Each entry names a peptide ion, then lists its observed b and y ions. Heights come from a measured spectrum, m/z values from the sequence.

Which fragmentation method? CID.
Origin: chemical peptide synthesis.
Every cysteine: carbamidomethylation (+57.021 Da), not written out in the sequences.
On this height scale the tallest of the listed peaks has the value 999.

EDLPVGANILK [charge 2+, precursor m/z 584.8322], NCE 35
(245.0768,120) (b2)
(260.1969,40) (y2)
(358.1609,200) (b3)
(373.2809,20) (y3)
(406.2554,999) (y8(2+))
(462.7975,180) (y9(2+))
(487.3239,200) (y4)
(554.2820,50) (b5)
(558.3610,80) (y5)
(615.3824,619) (y6)
(682.3406,30) (b7)
(714.4509,70) (y7)
(811.5036,959) (y8)
(909.4677,20) (b9)
(924.5877,50) (y9)
(1022.5517,50) (b10)

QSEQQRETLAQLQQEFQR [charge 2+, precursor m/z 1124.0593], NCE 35
(450.2459,333) (y3)
(835.4057,166) (y6)
(948.4897,333) (y7)
(951.9927,999) (y15(2+))
(1016.5140,333) (y16(2+))
(1076.5483,333) (y8)
(1100.5331,333) (b9)
(1147.5854,333) (y9)
(1260.6696,166) (y10)
(1361.7172,333) (y11)
(1490.7598,333) (y12)

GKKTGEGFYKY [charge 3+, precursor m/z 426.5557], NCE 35
(182.0812,611) (y1)
(186.1237,166) (b2)
(301.1689,111) (b6(2+))
(310.1761,222) (y2)
(403.2138,111) (b8(2+))
(403.6896,111) (y6(2+))
(415.2664,999) (b4)
(473.2395,389) (y3)
(484.7455,222) (b9(2+))
(546.7717,555) (y9(2+))
(548.7929,888) (b10(2+))
(601.3304,166) (b6)
(620.3079,111) (y4)
(677.3293,222) (y5)
(805.4203,111) (b8)
(968.4836,222) (b9)

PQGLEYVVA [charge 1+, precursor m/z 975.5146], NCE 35
(396.2242,60) (b4)
(525.2667,160) (b5)
(688.3301,210) (b6)
(787.3985,729) (b7)
(886.4669,999) (b8)

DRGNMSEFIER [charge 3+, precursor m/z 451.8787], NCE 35
(136.5713,10) (b2(2+))
(175.1190,80) (y1)
(209.1264,30) (y3(2+))
(272.1353,20) (b2)
(282.6606,559) (y4(2+))
(287.6237,40) (b5(2+))
(304.1616,380) (y2)
(329.1568,30) (b3)
(331.1398,360) (b6(2+))
(347.1819,80) (y5(2+))
(390.6980,80) (y6(2+))
(395.6610,410) (b7(2+))
(417.2456,500) (y3)
(443.1997,519) (b4)
(469.1953,430) (b8(2+))
(513.2397,30) (y8(2+))
(525.7373,330) (b9(2+))
(564.3140,999) (y4)
(574.2402,190) (b5)
(590.2586,130) (b10(2+))
(619.8010,120) (y10(2+))
(661.2722,120) (b6)
(693.3566,380) (y5)
(780.3887,50) (y6)
(790.3148,290) (b7)
(937.3832,40) (b8)

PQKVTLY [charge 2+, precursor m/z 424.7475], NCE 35
(182.0812,869) (y1)
(226.1186,410) (b2)
(227.1446,70) (b4(2+))
(277.6685,20) (b5(2+))
(295.1652,260) (y2)
(312.1918,140) (y5(2+))
(334.2105,799) (b6(2+))
(354.2136,220) (b3)
(376.2211,30) (y6(2+))
(396.2129,130) (y3)
(453.2820,330) (b4)
(495.2813,50) (y4)
(554.3297,230) (b5)
(623.3763,579) (y5)
(667.4138,999) (b6)
(751.4349,280) (y6)

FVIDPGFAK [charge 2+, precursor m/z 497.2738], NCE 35
(247.1441,380) (b2)
(360.2282,50) (b3)
(374.2054,10) (y7(2+))
(423.7396,10) (y8(2+))
(475.2551,120) (b4)
(519.2925,200) (y5)
(634.3195,160) (y6)
(747.4036,999) (y7)
(846.4720,20) (y8)
(847.4349,20) (b8)

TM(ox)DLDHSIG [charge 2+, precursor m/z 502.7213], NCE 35
(189.1234,70) (y2)
(249.0903,245) (b2)
(276.1554,35) (y3)
(321.1663,35) (y6(2+))
(364.1173,140) (b3)
(365.1472,105) (b6(2+))
(408.6633,648) (b7(2+))
(413.2143,123) (y4)
(452.1975,543) (y8(2+))
(465.2053,999) (b8(2+))
(477.2014,123) (b4)
(528.2413,140) (y5)
(592.2283,70) (b5)
(641.3253,158) (y6)
(729.2872,140) (b6)
(756.3522,911) (y7)
(816.3193,315) (b7)
(903.3876,35) (y8)

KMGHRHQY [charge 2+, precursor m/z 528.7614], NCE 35
(182.0812,41) (y1)
(260.1427,41) (b2)
(310.1397,122) (y2)
(317.1642,41) (b3)
(370.6830,163) (y5(2+))
(374.1952,204) (b6(2+))
(399.1937,245) (y6(2+))
(438.2245,571) (b7(2+))
(447.1987,877) (y3)
(454.2231,143) (b4)
(464.7140,999) (y7(2+))
(603.2997,102) (y4)
(610.3242,184) (b5)
(740.3587,61) (y5)
(747.3831,245) (b6)
(797.3801,428) (y6)
(928.4207,184) (y7)

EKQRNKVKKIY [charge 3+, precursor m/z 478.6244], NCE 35
(182.0812,240) (y1)
(295.1652,80) (y2)
(392.7249,160) (b6(2+))
(423.2602,40) (y3)
(442.2591,80) (b7(2+))
(446.7844,40) (y7(2+))
(506.3065,80) (b8(2+))
(524.8349,40) (y8(2+))
(551.3552,160) (y4)
(570.3540,200) (b9(2+))
(588.8642,280) (y9(2+))
(626.8961,999) (b10(2+))
(650.4236,160) (y5)

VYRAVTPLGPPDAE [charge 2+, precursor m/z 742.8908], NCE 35
(263.1390,20) (b2)
(419.2401,80) (b3)
(431.1772,50) (y4)
(490.2773,50) (b4)
(527.8058,30) (b10(2+))
(528.2300,340) (y5)
(576.3322,40) (b11(2+))
(585.2515,320) (y6)
(589.3456,599) (b5)
(611.8250,110) (y12(2+))
(633.8457,120) (b12(2+))
(669.3643,430) (b13(2+))
(690.3933,999) (b6)
(693.3566,330) (y13(2+))
(698.3356,70) (y7)
(787.4461,80) (b7)
(795.3883,959) (y8)
(896.4360,559) (y9)
(900.5302,480) (b8)
(957.5516,460) (b9)
(995.5044,50) (y10)
(1054.6044,70) (b10)
(1066.5415,100) (y11)
(1151.6571,20) (b11)
(1222.6426,60) (y12)
(1266.6841,30) (b12)

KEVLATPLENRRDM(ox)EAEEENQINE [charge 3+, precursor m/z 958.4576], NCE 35
(357.2133,40) (b3)
(375.1874,20) (y3)
(470.2973,60) (b4)
(541.3344,60) (b5)
(617.2889,20) (y5)
(642.3821,50) (b6)
(704.4070,20) (b12(2+))
(739.4349,10) (b7)
(746.3315,10) (y6)
(761.9205,180) (b13(2+))
(811.8336,30) (y13(2+))
(835.4382,50) (b14(2+))
(875.3741,30) (y7)
(889.8842,10) (y14(2+))
(899.9595,40) (b15(2+))
(935.4780,40) (b16(2+))
(946.9056,160) (y15(2+))
(981.5615,50) (b9)
(999.9993,120) (b17(2+))
(1011.4269,20) (y16(2+))
(1064.5206,140) (b18(2+))
(1067.9689,20) (y17(2+))
(1075.4539,30) (y9)
(1116.4954,460) (y18(2+))
(1129.0419,200) (b19(2+))
(1167.0192,460) (y19(2+))
(1186.0634,140) (b20(2+))
(1202.5377,629) (y20(2+))
(1204.4965,110) (y10)
(1250.0927,450) (b21(2+))
(1251.7056,290) (b11)
(1259.0797,629) (y21(2+))
(1306.6346,599) (b22(2+))
(1308.6139,849) (y22(2+))
(1351.5319,60) (y11)
(1373.1353,999) (y23(2+))

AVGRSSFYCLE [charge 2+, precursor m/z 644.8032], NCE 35
(228.1343,10) (b3)
(261.1445,230) (y2)
(384.2354,80) (b4)
(421.1751,360) (y3)
(434.7192,20) (b8(2+))
(471.2674,40) (b5)
(514.7346,400) (b9(2+))
(531.2397,10) (y8(2+))
(558.2994,100) (b6)
(559.7504,110) (y9(2+))
(571.2766,999) (b10(2+))
(584.2385,300) (y4)
(609.2846,30) (y10(2+))
(705.3679,410) (b7)
(731.3069,70) (y5)
(818.3389,20) (y6)
(868.4312,599) (b8)
(905.3710,30) (y7)
(1028.4618,490) (b9)
(1118.4935,130) (y9)
(1141.5459,140) (b10)

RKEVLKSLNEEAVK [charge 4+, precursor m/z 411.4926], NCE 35
(143.1053,51) (b2(2+))
(147.1128,341) (y1)
(159.1128,25) (y3(2+))
(207.6266,89) (b3(2+))
(209.4710,13) (b5(3+))
(246.1812,139) (y2)
(252.1693,51) (b6(3+))
(257.1608,164) (b4(2+))
(285.2033,228) (b2)
(288.1554,38) (y5(2+))
(313.7029,164) (b5(2+))
(317.2183,797) (y3)
(318.8747,63) (b8(3+))
(345.1768,126) (y6(2+))
(356.8890,303) (b9(3+))
(377.7503,164) (b6(2+))
(399.9032,645) (b10(3+))
(414.2459,51) (b3)
(421.2664,38) (b7(2+))
(442.9174,519) (b11(3+))
(445.2349,38) (y8(2+))
(446.2609,696) (y4)
(453.5891,25) (y12(3+))
(466.5964,303) (b12(3+))
(477.8084,999) (b8(2+))
(496.2874,101) (y13(3+))
(499.6192,126) (b13(3+))
(509.2824,341) (y9(2+))
(513.3143,126) (b4)
(534.8298,379) (b9(2+))
(565.8244,354) (y10(2+))
(575.3035,557) (y5)
(599.3511,658) (b10(2+))
(615.3586,126) (y11(2+))
(626.3984,76) (b5)
(663.8724,177) (b11(2+))
(679.8799,25) (y12(2+))
(689.3464,63) (y6)
(699.3910,696) (b12(2+))
(754.4934,25) (b6)
(889.4625,38) (y8)